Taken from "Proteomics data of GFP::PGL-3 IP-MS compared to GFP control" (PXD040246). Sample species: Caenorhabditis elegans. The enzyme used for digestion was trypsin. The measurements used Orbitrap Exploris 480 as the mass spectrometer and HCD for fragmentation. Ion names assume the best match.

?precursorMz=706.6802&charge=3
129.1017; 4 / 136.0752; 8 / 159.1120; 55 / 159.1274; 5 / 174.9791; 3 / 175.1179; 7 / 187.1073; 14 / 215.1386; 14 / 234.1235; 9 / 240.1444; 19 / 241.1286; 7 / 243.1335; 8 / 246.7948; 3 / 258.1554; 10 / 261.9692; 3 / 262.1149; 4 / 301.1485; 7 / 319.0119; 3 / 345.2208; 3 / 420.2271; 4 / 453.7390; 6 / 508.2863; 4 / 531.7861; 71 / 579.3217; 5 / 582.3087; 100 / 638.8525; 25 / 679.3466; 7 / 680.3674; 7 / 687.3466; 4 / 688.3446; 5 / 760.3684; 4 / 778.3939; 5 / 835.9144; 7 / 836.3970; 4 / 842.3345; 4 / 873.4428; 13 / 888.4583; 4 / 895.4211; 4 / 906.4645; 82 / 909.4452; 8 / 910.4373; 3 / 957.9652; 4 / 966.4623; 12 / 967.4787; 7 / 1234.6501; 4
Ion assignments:
175.12	y1
345.22	y3
508.29	y4
579.32	y5
680.37	y6
906.46	y8
453.74	y8++
531.79	y9++
582.31	y10++
638.85	y11++
778.39	y13++
835.91	y14++
909.45	y15++
966.46	y16++
187.11	b2
301.15	b3
842.33	b7
888.46	y8-H2O
159.11	a2
215.14	int IT
240.14	int TR-H2O
258.16	int TR
136.08	immonium Y
Best match: SVNFDKC[Trioxidation]ITRPETAYGLR
Confidence in the match: fairly confident
Formula: C90H144N26O31S
Explained intensity: 81%
Bonds covered: 13 of 17
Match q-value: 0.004
Measured neutral mass: 2117.019 Da